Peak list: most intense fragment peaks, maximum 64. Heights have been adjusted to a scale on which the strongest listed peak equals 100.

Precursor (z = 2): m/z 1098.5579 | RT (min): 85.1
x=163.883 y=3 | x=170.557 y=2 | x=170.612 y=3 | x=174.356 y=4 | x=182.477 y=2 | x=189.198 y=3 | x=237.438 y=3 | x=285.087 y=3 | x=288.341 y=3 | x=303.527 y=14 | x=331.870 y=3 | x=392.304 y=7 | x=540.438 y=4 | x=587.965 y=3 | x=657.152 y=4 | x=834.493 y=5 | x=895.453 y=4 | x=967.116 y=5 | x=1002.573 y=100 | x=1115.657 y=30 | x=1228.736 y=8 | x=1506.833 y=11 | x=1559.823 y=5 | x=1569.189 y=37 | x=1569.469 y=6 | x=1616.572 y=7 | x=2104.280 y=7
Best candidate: GSSTGNWDYLLPAFTNLIAR
Conf.: highly likely, 90%
Not ruled out: none
Mods: none
Chemical formula: C100H150N26O30
Precursor mass error: +0.1 ppm
Bond coverage: 4 of 19
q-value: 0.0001
Protein: HECT-type E3 ubiquitin transferase (A0A3Q0KSC8)
Location: 2879-2898
Stretches of unproven order: G1-W7, D8-Y9, P12-R20
Fragment annotation: 1002.573 is y9 | 1115.657 is y10 | 1506.833 is y13 | 1228.736 is y11

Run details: Material from Schistosoma mansoni was analysed. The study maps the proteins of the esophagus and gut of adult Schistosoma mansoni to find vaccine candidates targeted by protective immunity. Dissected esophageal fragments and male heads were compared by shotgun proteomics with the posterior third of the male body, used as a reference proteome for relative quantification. Recorded for this sample: material: esophageal fragment; time: adult, 45 days after mouse infection. Enzyme: trypsin.